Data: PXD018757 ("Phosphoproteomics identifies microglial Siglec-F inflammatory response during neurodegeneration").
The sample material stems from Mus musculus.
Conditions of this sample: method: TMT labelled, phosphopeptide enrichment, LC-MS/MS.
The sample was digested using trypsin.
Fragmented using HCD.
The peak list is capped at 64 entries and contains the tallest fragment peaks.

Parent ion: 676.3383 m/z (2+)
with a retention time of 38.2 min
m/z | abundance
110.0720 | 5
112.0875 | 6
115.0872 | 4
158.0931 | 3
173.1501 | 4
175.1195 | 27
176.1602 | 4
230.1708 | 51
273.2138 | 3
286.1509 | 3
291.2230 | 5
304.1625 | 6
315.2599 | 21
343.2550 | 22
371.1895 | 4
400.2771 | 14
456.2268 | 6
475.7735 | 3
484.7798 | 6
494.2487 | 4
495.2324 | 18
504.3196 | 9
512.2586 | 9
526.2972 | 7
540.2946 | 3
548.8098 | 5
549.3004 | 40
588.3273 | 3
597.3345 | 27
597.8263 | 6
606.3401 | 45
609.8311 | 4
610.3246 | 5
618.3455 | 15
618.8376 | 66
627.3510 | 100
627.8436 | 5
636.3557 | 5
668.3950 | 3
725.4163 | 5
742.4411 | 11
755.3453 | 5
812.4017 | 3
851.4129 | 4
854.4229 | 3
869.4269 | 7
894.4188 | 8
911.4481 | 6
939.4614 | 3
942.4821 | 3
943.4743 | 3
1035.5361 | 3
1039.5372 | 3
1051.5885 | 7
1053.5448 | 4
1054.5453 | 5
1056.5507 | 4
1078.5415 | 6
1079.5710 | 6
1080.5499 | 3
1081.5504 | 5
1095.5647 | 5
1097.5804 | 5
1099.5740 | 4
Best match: (tmt)-LGPGGGGS(ph)RER (99%)
PTMs: a TMT 6/10/11-plex tag on the N-terminus and phosphorylation on S8
Formula: C49[13C]4H92N18[15N]O20P
Error: +0.9 ppm
Matched intensity: 41%
Protein match: Transmembrane protein 11, mitochondrial (Tmem11, Q8BK08)
Location: 9-19
Peak annotations:
y1 +R: 175.1195
y2 +E: 304.1625
b1 +(tmt)-L: 343.2550
b2 +G: 400.2771
b6: 668.3950
b7 +G: 725.4163
y1-NH3: 158.0931
y2-H2O: 286.1509
y9-H3PO4: 854.4229
y10-H3PO4: 911.4481
y10-H3PO4^2: 456.2268
b9-H3PO4^2: 475.7735
b10-H3PO4^2: 540.2946
a1: 315.2599
parent-H3PO4^2: 627.3510
imm(R-NH3): 112.0875
tag ion: 230.1708